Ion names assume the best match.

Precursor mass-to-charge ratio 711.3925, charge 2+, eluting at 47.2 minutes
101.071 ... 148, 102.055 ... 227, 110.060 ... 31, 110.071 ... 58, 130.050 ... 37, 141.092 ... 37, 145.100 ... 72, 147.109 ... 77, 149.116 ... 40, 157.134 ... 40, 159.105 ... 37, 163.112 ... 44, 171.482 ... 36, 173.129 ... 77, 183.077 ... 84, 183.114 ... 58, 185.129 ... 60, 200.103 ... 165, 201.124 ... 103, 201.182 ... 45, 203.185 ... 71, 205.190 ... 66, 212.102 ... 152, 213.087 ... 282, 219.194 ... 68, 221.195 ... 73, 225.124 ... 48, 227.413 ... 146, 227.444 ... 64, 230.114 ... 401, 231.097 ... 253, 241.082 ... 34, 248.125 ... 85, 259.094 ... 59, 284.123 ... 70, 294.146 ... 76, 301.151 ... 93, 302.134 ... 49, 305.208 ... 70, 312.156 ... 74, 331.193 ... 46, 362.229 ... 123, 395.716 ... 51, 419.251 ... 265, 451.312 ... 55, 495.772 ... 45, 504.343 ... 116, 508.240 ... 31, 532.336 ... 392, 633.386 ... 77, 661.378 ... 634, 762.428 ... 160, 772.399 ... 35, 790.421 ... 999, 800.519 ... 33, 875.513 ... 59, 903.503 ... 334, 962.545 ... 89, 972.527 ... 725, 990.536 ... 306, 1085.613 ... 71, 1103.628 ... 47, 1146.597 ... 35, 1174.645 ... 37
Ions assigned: y2 at 248.125; b1 at 362.229; b2 at 419.251; b3 at 532.336; b4 at 661.378; b5 at 790.421; b6 at 903.503; b7 at 990.536; b8 at 1103.628; b9 at 1174.645; y1-H2O at 102.055; y2-H2O at 230.114; y2-NH3 at 231.097; y3-H2O at 301.151; y3-NH3 at 302.134; b5-H2O at 772.399; b7-H2O at 972.527; b8-H2O at 1085.613; a3 at 504.343; a4 at 633.386; a5 at 762.428; a6 at 875.513; a7 at 962.545; internal LA-CO at 157.134; internal LS-CO at 173.129; internal LA at 185.129; internal AQ at 200.103; internal LS at 201.124; Imm-Q at 101.071
Interpretation: (+304.21)-GGLEELSLAQT (confidence 99%)
PTMs: an iTRAQ 8-plex tag on the N-terminus
Molecular formula: C54[13C]7H104N15[15N]O22
Monoisotopic mass: 1420.7716 Da
Precursor error: -0.8 ppm
Share of listed intensity explained: 73%
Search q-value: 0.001
Observed mass: 1420.770 Da
Order not shown by the fragments: Q10-T11

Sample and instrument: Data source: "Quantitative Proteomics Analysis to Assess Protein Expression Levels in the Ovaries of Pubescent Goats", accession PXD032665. This sample is of Capra hircus origin. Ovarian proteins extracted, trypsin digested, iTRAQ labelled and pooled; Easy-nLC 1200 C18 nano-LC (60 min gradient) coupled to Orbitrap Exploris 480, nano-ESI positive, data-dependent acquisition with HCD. Recorded for this sample: strain: Anhui white goat; material: ovary; itraq mix: prepubertal and pubertal ovaries. The protein sample was treated with trypsin for digestion.